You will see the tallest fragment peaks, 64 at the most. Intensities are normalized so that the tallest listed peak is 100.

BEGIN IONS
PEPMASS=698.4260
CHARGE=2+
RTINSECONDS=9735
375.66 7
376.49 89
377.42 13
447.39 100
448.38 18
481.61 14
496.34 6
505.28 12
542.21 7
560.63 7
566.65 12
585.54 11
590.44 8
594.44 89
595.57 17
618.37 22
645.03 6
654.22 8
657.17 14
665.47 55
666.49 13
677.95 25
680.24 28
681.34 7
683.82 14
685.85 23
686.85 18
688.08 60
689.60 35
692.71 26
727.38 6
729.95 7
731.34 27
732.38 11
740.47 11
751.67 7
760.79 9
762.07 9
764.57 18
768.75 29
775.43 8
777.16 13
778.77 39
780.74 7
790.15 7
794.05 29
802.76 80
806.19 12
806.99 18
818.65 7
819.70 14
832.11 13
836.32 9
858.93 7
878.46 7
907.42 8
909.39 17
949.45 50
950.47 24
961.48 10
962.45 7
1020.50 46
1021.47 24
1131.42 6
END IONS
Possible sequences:
* ILYDILAFAK[TMT6plex] (99%)
Mods: a TMT 6/10/11-plex tag on K10; Formula: C66[13C]4H111N12[15N]O16; Calculated monoisotopic mass: 1394.8376 Da; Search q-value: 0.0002; Protein match: DnaJ homolog subfamily C member 10 (Dnajc10, Q9DC23); Position in protein: 439-448; Species: Mus musculus; Observed mass: 1394.837 Da; Residues whose order the peaks leave open: Y3-D4
Marked peaks: y2+ (447.39) | y1+ (376.49) | y3+ (594.44) | b7+ (802.76) | y4+ (665.47) | b8+ (949.45) | b9+ (1020.50) | y5+ (778.77) | p-H2O++ (689.60) | b6+ (731.34) | b9+ M+1 (1021.47) | b8+ M+1 (950.47) | b5+ (618.37) | y2+ M+1 (448.38) | y3+ M+1 (595.57) | y4+ M+1 (666.49) | y1+ M+1 (377.42) | b4+ (505.28) | b6+ M+1 (732.38) | y8++ (585.54) | a5+ (590.44)

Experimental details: Sample origin: Mus musculus. Conditions of this sample: strain: C2C12; material: myoblast cells; treatment: APEX-galectin-1 proximity labeling; extract: streptavidin enrichment of biotinylated proteins. Protein digestion was performed with trypsin. Acquisition details: instrument Orbitrap Fusion, fragmentation CID. MS2 resolution: low (0.5 m/z tolerance).